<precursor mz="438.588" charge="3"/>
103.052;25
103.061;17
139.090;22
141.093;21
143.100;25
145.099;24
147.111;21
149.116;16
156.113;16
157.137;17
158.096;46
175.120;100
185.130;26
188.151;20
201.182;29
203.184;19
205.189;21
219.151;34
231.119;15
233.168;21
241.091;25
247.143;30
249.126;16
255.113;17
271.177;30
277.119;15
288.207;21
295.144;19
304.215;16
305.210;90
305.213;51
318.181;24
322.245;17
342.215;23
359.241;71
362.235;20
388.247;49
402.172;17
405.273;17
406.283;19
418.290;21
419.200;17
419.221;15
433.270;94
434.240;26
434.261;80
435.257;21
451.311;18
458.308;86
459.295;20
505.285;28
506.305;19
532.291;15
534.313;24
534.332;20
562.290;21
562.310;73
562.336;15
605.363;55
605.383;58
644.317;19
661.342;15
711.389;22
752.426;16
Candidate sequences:
#1 (+304.21)-QEFFVALR [0.99]
PTMs: an iTRAQ 8-plex tag on the N-terminus | Theoretical neutral mass: 1312.7446 Da | Backbone bonds with an ion: 7 of 7 | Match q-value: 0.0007 | Protein: Epidermal growth factor receptor pathway substrate 15 (EPS15, A0ABI7Z131) | Protein positions: 71-78 | Precursor neutral mass: 1312.742 Da | Residues whose order the peaks leave open: none
Peaks accounted for: 175.120 = y1; 433.270 = b1; 458.308 = y4; 562.310 = b2; 359.241 = y3; 605.383 = y5; 305.213 = intact tag; 271.177 = y2-NH3; 534.313 = a2; 318.181 = internal-FVA; 342.215 = y3-NH3; 288.207 = y2; 405.273 = a1

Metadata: Derived from Felis catus. Sample details: time: 7 days post-infection. For digestion, trypsin was used. The data come from TripleTOF 5600.